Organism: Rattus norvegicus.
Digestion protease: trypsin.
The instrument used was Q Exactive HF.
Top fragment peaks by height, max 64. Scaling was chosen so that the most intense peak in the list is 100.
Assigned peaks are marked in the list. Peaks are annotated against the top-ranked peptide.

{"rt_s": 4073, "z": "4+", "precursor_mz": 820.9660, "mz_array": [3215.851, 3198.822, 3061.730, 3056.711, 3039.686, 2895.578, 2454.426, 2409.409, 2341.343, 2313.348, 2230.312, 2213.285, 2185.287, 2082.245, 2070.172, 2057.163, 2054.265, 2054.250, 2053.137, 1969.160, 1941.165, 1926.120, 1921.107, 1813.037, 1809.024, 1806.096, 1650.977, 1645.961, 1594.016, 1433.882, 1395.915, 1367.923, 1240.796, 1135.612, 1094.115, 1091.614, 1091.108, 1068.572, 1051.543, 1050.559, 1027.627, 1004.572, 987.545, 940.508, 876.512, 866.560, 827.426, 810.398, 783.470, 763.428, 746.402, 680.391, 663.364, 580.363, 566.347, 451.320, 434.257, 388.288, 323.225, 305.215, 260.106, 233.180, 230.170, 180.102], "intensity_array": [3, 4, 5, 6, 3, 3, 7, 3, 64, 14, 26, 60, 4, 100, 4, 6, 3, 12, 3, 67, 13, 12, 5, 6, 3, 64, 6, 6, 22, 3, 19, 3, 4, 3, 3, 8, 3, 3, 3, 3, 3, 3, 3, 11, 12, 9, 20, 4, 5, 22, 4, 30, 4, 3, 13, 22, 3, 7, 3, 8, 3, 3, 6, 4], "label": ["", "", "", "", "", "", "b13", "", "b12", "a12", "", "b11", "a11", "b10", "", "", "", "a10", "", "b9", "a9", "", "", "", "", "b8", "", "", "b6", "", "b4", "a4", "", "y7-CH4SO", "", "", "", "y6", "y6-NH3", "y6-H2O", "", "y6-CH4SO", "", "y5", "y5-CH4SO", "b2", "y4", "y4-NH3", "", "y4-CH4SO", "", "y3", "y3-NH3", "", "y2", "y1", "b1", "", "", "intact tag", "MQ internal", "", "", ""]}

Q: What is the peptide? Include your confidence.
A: (tmtpro)-EK(tmtpro)PK(tmtpro)PTPDYLMQLM(ox)NDK(tmtpro), 99%

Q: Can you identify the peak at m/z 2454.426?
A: mz=2454.426; ion=b13; description=the first 13 residues (EKPKPTPDYLMQL), charge 1+

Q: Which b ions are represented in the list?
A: b1, b2, b4, b6, b8, b9, b10, b11, b12 and b13.

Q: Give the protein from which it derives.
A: KH domain-containing RNA-binding protein QKI (Qki, F1LMH5), residues 9 to 25.